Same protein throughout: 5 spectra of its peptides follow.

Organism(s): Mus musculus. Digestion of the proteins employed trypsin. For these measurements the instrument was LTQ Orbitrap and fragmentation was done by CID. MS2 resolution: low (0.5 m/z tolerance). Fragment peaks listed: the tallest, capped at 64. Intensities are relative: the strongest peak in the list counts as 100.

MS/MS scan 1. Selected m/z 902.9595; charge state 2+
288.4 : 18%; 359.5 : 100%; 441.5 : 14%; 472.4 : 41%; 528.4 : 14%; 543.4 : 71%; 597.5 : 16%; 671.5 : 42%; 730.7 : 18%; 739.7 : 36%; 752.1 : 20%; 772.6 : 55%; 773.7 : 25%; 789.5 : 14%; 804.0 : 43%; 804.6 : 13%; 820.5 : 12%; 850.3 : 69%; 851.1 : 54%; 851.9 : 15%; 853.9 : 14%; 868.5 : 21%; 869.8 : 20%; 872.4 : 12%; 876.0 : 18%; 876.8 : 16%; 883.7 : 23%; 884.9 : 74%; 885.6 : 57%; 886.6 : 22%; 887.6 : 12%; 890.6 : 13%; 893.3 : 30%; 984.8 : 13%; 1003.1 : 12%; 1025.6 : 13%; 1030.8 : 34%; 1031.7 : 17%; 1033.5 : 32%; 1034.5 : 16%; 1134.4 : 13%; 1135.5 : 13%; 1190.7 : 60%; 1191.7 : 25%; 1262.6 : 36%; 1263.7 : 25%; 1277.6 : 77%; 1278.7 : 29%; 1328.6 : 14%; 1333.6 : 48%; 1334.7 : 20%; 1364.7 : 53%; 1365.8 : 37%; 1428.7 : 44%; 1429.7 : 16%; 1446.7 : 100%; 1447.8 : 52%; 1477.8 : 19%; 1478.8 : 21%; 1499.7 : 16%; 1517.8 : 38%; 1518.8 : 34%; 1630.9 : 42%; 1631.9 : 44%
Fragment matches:
288.4,y2 +LR
359.5,y3 +A
472.4,y4 +L
543.4,y5 +A
671.5,y6 +Q
772.6,y7 +T
1030.8,y9 +EE
1190.7,y10 +C(+57.02)
1277.6,y11 +S
1364.7,y12 +S
1477.8,y13 +L
739.7,y13++
804.0,y14++ +E
441.5,b4
528.4,b5 +S
1033.5,b9
1134.4,b10 +T
1262.6,b11 +Q
1333.6,b12 +A
1446.7,b13 +L
1517.8,b14 +A
1630.9,b15 +L
883.7,y8-H2O
730.7,y13-H2O++
597.5,b6-H2O
773.7,y7 13C
1031.7,y9 13C
1034.5,b9 13C
1191.7,y10 13C
1263.7,b11 13C
1278.7,y11 13C
1334.7,b12 13C
1365.8,y12 13C
1447.8,b13 13C
1478.8,y13 13C
1518.8,b14 13C
1631.9,b15 13C
Interpretation: VVELSSC(+57.02)EETQALALR
P(correct): 99%

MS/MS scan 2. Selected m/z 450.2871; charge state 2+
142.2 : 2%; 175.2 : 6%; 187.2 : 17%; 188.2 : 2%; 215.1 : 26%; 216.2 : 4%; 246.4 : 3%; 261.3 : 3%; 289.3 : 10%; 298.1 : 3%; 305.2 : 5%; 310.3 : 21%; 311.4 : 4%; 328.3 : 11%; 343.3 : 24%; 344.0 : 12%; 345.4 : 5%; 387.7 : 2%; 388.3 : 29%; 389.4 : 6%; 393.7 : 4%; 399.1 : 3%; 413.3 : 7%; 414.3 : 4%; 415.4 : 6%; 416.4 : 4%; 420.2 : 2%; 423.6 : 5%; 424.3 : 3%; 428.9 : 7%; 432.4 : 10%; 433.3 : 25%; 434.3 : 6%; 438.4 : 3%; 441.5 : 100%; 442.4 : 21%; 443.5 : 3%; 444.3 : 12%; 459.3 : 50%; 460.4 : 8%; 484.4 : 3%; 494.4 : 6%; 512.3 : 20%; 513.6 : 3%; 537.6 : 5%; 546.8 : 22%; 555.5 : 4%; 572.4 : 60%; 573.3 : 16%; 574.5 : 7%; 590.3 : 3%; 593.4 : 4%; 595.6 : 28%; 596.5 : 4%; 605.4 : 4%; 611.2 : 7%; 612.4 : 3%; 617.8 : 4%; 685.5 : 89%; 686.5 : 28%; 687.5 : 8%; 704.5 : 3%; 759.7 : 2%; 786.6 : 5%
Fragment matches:
175.2,y1 +R
289.3,y2 +N
388.3,y3 +V
459.3,y4 +A
572.4,y5 +L
685.5,y6 +I
343.3,y6++
786.6,y7 +T
215.1,b2 +LT
328.3,b3 +I
512.3,b5 +LA
555.5,y5-NH3
310.3,b3-H2O
494.4,b5-H2O
593.4,b6-H2O
187.2,a2
389.4,y3 13C
460.4,y4 13C
573.3,y5 13C
686.5,y6 13C
Interpretation: LTILAVNR
P(correct): 99%

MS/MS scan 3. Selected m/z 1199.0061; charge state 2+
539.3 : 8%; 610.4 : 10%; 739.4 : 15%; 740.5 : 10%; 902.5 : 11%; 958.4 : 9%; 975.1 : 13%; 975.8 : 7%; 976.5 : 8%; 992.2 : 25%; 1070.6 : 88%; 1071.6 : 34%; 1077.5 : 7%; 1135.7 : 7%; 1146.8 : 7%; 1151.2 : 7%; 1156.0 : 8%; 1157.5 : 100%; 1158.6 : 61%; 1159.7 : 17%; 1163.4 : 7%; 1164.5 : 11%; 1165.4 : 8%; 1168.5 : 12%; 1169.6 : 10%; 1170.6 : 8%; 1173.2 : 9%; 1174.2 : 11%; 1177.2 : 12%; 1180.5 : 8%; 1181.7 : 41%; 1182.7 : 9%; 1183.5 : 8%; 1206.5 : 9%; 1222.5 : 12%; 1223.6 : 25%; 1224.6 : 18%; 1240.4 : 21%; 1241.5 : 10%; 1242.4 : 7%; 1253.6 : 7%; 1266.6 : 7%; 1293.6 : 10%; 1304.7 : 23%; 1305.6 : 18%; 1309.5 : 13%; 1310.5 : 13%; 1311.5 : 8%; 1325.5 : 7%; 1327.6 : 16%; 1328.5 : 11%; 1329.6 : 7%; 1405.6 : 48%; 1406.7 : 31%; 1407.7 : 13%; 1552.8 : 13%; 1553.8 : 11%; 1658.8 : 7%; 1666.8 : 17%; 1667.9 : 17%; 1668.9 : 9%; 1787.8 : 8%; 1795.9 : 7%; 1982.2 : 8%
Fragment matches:
539.3,y4
610.4,y5 +A
739.4,y6 +E
902.5,y7 +Y
1070.6,y9 +PA
1157.5,y10 +S
1304.7,y11 +F
1405.6,y12 +T
1552.8,y13 +F
1666.8,y14 +N
1795.9,y15 +E
1240.4,b10
1327.6,b11 +S
1658.8,b14 +PAY
1787.8,b15 +E
1222.5,b10-H2O
1223.6,b10-NH3
1309.5,b11-H2O
1071.6,y9 13C
1158.6,y10 13C
1224.6,b10-NH3 13C
1241.5,b10 13C
1305.6,y11 13C
1328.5,b11 13C
1406.7,y12 13C
1553.8,y13 13C
1667.9,y14 13C
Interpretation: NADDWENFTFSPAYEASYNR
P(correct): 99%

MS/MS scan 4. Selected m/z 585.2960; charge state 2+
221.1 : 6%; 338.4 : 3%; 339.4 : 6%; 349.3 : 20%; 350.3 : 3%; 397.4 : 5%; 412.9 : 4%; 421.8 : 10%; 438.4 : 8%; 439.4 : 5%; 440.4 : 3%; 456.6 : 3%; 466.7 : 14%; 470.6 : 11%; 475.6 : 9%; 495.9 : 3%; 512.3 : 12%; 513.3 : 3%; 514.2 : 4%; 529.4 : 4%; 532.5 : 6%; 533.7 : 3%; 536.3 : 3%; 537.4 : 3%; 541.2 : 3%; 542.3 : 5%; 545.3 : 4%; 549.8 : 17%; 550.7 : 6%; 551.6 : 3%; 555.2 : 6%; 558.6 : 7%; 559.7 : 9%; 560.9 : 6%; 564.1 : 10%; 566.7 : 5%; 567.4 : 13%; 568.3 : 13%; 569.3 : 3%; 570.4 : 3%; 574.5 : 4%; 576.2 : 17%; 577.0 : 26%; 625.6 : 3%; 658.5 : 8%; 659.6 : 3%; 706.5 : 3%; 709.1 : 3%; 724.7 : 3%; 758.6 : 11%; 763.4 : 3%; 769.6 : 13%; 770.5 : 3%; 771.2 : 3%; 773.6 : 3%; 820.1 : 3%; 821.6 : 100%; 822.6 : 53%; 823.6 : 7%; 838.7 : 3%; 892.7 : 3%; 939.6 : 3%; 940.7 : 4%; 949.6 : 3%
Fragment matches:
397.4,y3 +YSK
512.3,y4 +D
821.6,y7 +PVI
949.6,y8 +Q
475.6,y8++
221.1,b2 +YG
349.3,b3 +Q
545.3,b5 +PV
658.5,b6 +I
773.6,b7 +D
706.5,y6-H2O
576.2,parent-H2O++
350.3,b3 13C
513.3,y4 13C
659.6,b6 13C
822.6,y7 13C
Interpretation: YGQPVIDYSK
P(correct): 99%

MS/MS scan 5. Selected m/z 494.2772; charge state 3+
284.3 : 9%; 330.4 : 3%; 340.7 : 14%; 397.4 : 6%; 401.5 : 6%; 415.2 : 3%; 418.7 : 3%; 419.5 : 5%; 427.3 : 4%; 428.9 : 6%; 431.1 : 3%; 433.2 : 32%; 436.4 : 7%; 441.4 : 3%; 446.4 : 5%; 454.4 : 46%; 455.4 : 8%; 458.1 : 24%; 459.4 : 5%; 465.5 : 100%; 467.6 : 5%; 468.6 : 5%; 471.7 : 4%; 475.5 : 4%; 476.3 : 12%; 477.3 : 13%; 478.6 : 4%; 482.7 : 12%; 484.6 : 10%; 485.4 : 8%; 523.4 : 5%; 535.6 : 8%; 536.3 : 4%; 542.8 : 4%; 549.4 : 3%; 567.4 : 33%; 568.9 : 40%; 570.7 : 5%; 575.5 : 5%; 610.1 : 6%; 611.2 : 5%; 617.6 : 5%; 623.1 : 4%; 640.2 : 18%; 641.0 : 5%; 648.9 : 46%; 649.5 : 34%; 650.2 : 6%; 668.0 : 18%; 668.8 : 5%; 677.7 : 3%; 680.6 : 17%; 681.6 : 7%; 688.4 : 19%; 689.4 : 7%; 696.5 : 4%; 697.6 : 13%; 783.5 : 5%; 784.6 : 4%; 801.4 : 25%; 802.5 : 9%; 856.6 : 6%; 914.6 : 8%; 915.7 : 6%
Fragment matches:
284.3,y2 +HK
454.4,y4 +GI
567.4,y5 +L
680.6,y6 +L
340.7,y6++
568.9,y10++
648.9,y11++ +C(+57.02)
433.2,y11+++
697.6,y12++ +P
465.5,y12+++
446.4,b4
688.4,b6 +EI
801.4,b7 +L
914.6,b8 +L
458.1,b8++
668.0,b12++
455.4,y4 13C
681.6,y6 13C
689.4,b6 13C
802.5,b7 13C
915.7,b8 13C
Interpretation: SPC(+57.02)TEILLLGIHK
P(correct): 99%

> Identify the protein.
Lysosomal-trafficking regulator (Lyst, P97412).